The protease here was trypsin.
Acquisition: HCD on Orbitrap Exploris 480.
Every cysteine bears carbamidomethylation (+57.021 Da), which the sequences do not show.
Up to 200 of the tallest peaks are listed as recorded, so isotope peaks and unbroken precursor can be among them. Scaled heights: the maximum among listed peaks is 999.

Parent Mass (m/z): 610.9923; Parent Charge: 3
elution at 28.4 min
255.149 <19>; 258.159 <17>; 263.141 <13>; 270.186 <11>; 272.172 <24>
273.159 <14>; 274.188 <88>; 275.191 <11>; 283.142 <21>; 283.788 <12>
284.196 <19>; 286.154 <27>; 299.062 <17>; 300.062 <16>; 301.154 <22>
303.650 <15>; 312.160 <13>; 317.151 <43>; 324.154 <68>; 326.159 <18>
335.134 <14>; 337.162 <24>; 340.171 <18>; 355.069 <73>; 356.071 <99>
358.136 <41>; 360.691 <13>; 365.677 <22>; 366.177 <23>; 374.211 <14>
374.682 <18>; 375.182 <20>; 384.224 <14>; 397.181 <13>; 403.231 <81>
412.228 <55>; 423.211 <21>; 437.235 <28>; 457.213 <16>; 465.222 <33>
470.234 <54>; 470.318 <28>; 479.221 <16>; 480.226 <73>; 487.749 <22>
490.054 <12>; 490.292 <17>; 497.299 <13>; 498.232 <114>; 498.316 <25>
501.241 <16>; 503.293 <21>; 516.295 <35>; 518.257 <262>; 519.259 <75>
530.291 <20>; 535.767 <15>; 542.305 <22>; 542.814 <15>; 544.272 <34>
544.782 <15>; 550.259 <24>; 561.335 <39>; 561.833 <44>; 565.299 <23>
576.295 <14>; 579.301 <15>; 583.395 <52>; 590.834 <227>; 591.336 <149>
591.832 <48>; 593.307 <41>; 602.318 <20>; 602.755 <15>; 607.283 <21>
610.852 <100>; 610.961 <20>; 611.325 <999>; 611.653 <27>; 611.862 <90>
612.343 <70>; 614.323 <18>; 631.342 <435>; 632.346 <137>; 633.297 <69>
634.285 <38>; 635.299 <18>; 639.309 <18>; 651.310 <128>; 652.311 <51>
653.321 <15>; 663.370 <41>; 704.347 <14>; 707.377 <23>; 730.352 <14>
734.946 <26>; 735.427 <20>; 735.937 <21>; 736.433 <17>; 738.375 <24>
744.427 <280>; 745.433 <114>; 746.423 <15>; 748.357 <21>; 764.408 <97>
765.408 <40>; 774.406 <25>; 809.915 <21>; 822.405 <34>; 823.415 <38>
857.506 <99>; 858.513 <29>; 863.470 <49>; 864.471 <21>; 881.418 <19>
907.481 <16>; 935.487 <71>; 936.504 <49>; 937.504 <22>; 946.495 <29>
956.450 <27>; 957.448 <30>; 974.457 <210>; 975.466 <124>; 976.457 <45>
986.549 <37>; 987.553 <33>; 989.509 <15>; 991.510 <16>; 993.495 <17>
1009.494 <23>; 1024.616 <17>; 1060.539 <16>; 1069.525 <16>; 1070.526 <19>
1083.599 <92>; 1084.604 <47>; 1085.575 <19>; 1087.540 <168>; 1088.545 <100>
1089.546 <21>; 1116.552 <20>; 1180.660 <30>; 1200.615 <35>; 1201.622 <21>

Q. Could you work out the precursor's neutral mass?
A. Multiplying (m/z − 1.00728) by 3 gives a neutral mass of 1829.955 Da.

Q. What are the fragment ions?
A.
mz,ion
631.342,y5
744.427,y6
518.257,y4
590.834,y10++
974.457,b9
1087.540,b10
591.336,y10++ iso1
632.346,y5 iso1
651.310,b6
975.466,b9 iso1
745.433,y6 iso1
1088.545,b10 iso1
857.506,y7
1083.599,y9
274.188,y2
403.231,y3
519.259,y4 iso1
633.297,b6-H2O
324.154,internal PPE
652.311,b6 iso1
863.470,y15-H2O++
591.832,y10++ iso2
1084.604,y9 iso1
317.151,b6-H2O++
634.285,b6-NH3
986.549,y8
1200.615,b11
544.272,b10++
987.553,y8 iso1
957.448,b9-H2O iso1
1180.660,y10
858.513,y7 iso1
956.450,b9-H2O
550.259,b5
366.177,b7-NH3++
365.677,b7-H2O++
542.305,y9++
1089.546,b10 iso2
748.357,b7
423.211,b8++
1201.622,b11 iso1
1070.526,b10-NH3
255.149,b3-H2O
374.682,b7++
614.323,y5-NH3
326.159,b6++
479.221,b9-NH3++
1069.525,b10-H2O
535.767,b10-NH3++
653.321,b6 iso2
335.134,internal GNY
273.159,b3
730.352,b7-H2O
275.191,y2 iso1

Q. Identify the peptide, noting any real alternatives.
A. SKGNYTPPEIILDEVR
ID confidence: confident, 99%

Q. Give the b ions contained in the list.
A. b3, b5, b6, b7, b8, b9, b10 and b11.

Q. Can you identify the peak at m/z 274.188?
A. What appears at m/z 274.188 is y2, namely the last 2 residues (VR), charge 1+.

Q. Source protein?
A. Isoleucine--tRNA ligase (ileS, Q1CZ22), residues 665 to 680.